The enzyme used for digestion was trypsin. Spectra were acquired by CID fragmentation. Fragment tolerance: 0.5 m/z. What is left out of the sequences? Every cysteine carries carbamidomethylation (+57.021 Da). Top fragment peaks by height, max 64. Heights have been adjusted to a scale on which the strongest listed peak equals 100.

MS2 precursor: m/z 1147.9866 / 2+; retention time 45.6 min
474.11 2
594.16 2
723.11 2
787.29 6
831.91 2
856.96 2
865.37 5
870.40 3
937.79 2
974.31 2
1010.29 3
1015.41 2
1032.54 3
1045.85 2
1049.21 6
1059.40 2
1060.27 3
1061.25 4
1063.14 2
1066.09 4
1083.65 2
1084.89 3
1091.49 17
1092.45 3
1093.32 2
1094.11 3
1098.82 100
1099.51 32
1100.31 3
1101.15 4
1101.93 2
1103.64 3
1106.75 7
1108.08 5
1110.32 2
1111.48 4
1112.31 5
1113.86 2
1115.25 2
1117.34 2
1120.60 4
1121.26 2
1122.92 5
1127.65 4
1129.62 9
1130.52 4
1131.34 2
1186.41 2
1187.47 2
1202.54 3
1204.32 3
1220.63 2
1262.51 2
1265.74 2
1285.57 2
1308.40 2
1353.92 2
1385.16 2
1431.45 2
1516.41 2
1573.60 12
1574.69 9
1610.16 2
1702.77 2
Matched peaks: 865.37 -> y7; 1091.49 -> y9; 1573.60 -> y13; 787.29 -> y13 2+; 1204.32 -> b10; 1202.54 -> y10-NH3; 1186.41 -> b10-H2O; 1092.45 -> y9 M+1; 1574.69 -> y13 M+1
Suggested sequence: QDGEYEPQEQPEPDTDYVR
P(correct): 0.90
Modifications: none | Formula: C97H139N25O40 | Calculated monoisotopic mass: 2293.9611 Da | Precursor error: -1.1 ppm | Cleavages seen: 3 of 18 | Neutral mass: 2293.959 Da | Stretches of unproven order: Q1-E6, P7-Q10, P11-E12, P13-R19